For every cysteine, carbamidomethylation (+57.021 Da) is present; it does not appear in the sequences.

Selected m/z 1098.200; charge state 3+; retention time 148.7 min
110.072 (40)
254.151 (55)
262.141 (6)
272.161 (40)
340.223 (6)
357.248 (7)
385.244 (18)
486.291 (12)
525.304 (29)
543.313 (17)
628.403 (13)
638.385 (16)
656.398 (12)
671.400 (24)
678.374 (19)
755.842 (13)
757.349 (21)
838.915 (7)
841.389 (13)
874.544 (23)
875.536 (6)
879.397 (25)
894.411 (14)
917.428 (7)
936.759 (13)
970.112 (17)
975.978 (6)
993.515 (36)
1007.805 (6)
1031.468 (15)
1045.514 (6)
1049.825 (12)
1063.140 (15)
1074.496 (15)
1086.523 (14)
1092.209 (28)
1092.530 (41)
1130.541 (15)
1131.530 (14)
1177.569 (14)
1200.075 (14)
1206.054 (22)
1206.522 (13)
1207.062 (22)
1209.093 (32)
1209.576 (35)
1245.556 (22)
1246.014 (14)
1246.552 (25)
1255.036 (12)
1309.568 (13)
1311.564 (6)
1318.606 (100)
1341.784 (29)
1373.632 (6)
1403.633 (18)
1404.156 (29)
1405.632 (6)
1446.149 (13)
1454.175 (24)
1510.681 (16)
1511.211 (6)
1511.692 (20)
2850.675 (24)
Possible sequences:
1. ASLLTGLPQHQNGMYGLHQDVHHFNSFDK with an M+1 precursor (90%)
Modified residues: none
Chemical formula: C146H215N43O43S
Theoretical neutral mass: 3290.5680 Da
Cleavages seen: 14 of 28
Source protein: N-sulphoglucosamine sulphohydrolase (SGSH, P51688)
Protein positions: 75-103
Assigned peaks:
y2 +DK: 262.141
y6: 757.349
y7 +H: 894.411
y8 +H: 1031.468
y9 +V: 1130.541
y10 +D: 1245.556
y11 +Q: 1373.632
y12 +H: 1510.681
y12²⁺: 755.842
y20²⁺: 1206.054
y22²⁺ +PQ: 1318.606
y24²⁺ +GL: 1403.633
y25²⁺ +T: 1454.175
b3 +ASL: 272.161
b4 +L: 385.244
b5 +T: 486.291
b6 +G: 543.313
b7 +L: 656.398
b3-H2O: 254.151
b6-H2O: 525.304
b7-H2O: 638.385
a4: 357.248
a7: 628.403
imm(H): 110.072
y10 M+1: 1246.552
y12 M+1: 1511.692

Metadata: Sample species: Homo sapiens. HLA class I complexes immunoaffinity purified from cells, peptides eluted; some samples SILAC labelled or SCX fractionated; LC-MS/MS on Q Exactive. Recorded for this sample: material: cells; extract: HLA class I bound peptides (immunoprecipitation); fraction: SCX fraction 3. Fragment ions were generated by HCD.